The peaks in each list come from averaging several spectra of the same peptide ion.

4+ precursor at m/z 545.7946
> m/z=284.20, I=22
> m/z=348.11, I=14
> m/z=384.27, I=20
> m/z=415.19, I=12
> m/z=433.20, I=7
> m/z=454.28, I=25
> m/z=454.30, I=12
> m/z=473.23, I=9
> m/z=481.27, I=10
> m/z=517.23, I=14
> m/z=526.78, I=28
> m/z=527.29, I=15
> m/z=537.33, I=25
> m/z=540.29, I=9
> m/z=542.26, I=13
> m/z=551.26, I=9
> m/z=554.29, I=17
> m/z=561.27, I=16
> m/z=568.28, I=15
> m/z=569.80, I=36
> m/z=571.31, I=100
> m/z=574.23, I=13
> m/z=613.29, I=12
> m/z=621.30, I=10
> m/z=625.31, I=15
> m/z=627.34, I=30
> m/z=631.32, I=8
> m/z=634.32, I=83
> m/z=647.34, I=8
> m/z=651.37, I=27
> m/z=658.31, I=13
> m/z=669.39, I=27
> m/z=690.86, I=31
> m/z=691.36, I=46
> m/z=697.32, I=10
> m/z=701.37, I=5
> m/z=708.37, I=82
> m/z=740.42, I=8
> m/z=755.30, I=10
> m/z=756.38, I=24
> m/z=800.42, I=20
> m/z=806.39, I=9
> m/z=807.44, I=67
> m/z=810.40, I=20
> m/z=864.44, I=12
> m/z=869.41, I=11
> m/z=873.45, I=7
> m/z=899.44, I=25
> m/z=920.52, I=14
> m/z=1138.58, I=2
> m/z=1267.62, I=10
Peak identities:
y5+ 571.31
y6+ +H 708.37
y7+ +V 807.44
y8+ +I 920.52
y10+ +SM 1138.58
y10++ 569.80
y11+ +E 1267.62
y11++ 634.32
y12++ +L 690.86
y13++ +M 756.38
y16++ +ATN 899.44
b3+ +AVI 284.20
b5+ +VA 454.30
b7+ +TN 669.39
b8+ +M 800.42
y5-NH3+ 554.29
y11-H2O++ 625.31
b6-H2O+ 537.33
b7-H2O+ 651.37
int(ESM) 348.11
y12++ isotope 691.36
Peptide call: AVIVATNMLESMIVHPTPTR (0.99)
Mods: none; Elemental formula: C95H162N26O28S2; Calculated monoisotopic mass: 2179.1493 Da; Stretches of unproven order: A1-I3, T6-N7, S11-M12, P16-R20

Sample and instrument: The sample material stems from Zea mays. The fragmentation method was CID.